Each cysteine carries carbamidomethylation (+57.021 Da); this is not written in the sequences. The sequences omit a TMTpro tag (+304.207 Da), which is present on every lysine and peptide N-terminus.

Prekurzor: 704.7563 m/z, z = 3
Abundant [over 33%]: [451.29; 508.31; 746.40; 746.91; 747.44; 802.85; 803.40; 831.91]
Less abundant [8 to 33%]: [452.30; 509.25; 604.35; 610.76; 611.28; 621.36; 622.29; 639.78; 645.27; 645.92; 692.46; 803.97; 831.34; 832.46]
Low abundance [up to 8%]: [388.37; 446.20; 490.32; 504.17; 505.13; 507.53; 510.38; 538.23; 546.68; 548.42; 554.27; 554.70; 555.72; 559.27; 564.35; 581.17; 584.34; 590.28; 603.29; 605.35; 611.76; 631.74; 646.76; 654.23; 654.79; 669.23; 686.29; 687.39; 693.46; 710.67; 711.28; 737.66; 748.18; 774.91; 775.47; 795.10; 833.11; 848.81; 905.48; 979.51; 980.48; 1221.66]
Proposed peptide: VTVPDYQLSLAIGK
Est. probability: 99%
PTMs: only the fixed ones
Molecular formula: C85[13C]14H164N18[15N]4O27
Error: -0.8 ppm
Intensity explained: 62%
Backbone bonds with an ion: 8 of 13
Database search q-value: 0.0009
Taxon: Streptomyces formicae
Residues the ladder does not order: V1-V3, P4-Y6, S9-L10
Annotation:
y1: 451.29
y1 isotope: 452.30
y2: 508.31
y2 isotope: 509.25
b7^2+: 554.27
y3-H2O: 603.29
b3: 604.35
b3 isotope: 605.35
b8^2+: 611.28
y3: 621.36
y3 isotope: 622.29
y9-H2O^2+: 639.78
b9-H2O^2+: 645.27
y4: 692.46
y4 isotope: 693.46
b11^2+: 746.91
b12^2+: 803.40
b13^2+: 831.91
b6: 979.51
b6 isotope: 980.48

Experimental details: Sample from Streptomyces formicae. Experimental condition: material: whole-cell biomass; medium: SFM agar; time: 5 days growth. Enzyme: trypsin. Fragmentation by CID; spectra measured on Orbitrap Eclipse. The fragment scans are low resolution (about ±0.5 m/z).